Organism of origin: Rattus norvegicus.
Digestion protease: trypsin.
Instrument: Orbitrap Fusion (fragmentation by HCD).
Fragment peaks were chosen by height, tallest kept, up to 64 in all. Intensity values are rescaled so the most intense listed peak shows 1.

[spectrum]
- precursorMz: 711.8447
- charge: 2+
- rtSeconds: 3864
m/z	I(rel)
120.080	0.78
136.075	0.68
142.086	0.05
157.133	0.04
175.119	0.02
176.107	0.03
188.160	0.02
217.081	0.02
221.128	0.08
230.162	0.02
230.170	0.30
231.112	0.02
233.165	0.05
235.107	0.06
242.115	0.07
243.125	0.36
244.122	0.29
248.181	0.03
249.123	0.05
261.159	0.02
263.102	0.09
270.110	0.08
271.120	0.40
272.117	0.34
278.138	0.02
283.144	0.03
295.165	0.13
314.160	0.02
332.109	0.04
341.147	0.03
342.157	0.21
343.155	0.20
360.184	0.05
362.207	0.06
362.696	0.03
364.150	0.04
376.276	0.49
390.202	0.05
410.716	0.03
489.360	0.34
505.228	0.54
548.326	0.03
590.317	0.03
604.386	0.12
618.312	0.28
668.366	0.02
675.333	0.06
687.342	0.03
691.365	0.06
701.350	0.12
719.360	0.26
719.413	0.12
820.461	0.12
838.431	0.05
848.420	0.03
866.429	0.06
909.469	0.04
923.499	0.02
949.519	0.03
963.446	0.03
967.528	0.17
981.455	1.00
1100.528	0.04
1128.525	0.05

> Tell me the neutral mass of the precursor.
By the relation M = (m/z − 1.00728) × 2, M is 1421.675 Da.

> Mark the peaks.
295.165  y2
390.202  b1
505.228  b2
618.312  b3
719.360  b4
866.429  b5
981.455  b6
1128.525  b7
701.350  b4-H2O
848.420  b5-H2O
963.446  b6-H2O
362.207  a1
590.317  a3
691.365  a4
838.431  a5
1100.528  a7
221.128  int(TF-CO)
231.112  int(TF-H2O)
235.107  int(FD-CO)
249.123  int(TF)
263.102  int(FD)
364.150  int(TFD)
120.080  imm. F
136.075  imm. Y
230.170  whole tag

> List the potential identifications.
1. [+229.1629]-C[+57.0215]DLTFDFYL, 0.99

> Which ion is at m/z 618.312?
m/z 618.312 represents b3, namely the first 3 residues (CDL), charge 1+.